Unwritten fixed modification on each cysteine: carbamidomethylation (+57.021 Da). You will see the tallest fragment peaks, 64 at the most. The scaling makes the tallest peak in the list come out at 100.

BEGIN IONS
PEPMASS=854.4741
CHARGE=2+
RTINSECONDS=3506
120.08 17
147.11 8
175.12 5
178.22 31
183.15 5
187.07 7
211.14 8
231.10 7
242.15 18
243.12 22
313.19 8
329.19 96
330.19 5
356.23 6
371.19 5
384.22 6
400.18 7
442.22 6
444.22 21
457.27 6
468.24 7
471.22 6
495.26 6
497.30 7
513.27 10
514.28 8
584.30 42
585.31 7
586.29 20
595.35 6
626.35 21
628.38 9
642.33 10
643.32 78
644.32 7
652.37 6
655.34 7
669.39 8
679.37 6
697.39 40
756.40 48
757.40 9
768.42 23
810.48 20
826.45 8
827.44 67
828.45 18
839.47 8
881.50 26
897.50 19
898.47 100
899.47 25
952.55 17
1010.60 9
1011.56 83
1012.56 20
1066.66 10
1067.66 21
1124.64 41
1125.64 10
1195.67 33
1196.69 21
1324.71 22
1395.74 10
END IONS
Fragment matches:
- 147.11: y1
- 442.22: y4
- 513.27: y5
- 626.35: y6
- 1395.74: y14
- 313.19: b3
- 400.18: b4
- 768.42: b8
- 1195.67: b12
- 495.26: y5-H2O
- 679.37: b7-H2O
- 669.39: a7
- 827.44: a9
- 697.39: b7 or y7
- 1011.56: y10 or b10
- 1196.69: b12 iso1
Candidates, best first: {"SPQSSLPASRALATPPK": "70%"}

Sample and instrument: Conditions of this sample: run type: standard; material: synthetic tryptic peptide pool. Tandem mass spectra were obtained on Orbitrap Fusion ETD by means of HCD fragmentation. Low-resolution MS/MS; allow 0.5 m/z on fragment masses. The sample consists of synthetic peptides.